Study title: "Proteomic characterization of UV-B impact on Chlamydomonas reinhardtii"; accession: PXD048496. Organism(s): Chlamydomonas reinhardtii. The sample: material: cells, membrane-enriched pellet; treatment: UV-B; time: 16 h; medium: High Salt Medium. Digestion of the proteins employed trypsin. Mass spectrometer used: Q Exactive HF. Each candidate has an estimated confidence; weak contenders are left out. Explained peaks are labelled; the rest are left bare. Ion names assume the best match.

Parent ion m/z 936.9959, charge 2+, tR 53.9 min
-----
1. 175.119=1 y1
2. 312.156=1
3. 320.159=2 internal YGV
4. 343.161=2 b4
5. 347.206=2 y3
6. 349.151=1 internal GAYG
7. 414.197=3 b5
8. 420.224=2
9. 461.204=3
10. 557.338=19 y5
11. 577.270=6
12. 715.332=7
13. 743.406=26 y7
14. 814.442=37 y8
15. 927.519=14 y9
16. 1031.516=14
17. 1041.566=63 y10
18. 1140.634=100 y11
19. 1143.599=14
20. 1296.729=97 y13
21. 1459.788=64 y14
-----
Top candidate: GVEGAYGVVNLAGEPIATR (0.99)
Mods: none
Calculated mass: 1871.9741 Da
Cleavages seen: 11 of 18
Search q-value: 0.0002
Protein's organism: Chlamydomonas reinhardtii
Precursor neutral mass: 1871.977 Da